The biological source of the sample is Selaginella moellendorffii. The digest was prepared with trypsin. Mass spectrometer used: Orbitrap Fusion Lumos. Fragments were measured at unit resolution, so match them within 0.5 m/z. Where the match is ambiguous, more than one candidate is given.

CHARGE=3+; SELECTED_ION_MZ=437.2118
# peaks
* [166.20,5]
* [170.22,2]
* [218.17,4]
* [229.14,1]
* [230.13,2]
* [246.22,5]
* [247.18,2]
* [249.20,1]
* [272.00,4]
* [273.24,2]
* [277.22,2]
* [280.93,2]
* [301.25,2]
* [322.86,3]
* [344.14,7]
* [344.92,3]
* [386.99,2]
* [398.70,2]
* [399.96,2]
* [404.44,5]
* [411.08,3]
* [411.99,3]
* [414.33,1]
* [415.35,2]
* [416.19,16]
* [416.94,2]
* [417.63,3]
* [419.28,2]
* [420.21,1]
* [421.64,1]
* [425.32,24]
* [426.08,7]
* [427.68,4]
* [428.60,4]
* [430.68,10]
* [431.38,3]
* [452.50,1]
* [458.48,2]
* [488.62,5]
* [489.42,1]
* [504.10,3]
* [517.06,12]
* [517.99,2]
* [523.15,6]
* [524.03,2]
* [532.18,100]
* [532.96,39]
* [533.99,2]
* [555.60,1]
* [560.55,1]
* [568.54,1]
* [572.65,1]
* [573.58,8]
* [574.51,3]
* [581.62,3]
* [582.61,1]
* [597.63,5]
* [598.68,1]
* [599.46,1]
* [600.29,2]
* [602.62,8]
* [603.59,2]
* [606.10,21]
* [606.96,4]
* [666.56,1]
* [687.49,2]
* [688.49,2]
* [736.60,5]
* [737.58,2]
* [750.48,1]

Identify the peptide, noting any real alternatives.
VM(ox)GFSPDEQRK [0.99]

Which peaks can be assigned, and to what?
  430.68 y7²⁺
  532.18 y9²⁺
  606.10 y10²⁺

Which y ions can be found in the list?
y7, y9 and y10.

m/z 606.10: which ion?
m/z 606.10, ion y10²⁺, the last 10 residues (MGFSPDEQRK), charge 2+.

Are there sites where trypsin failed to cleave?
No cut occurred after R10, so the count is 1.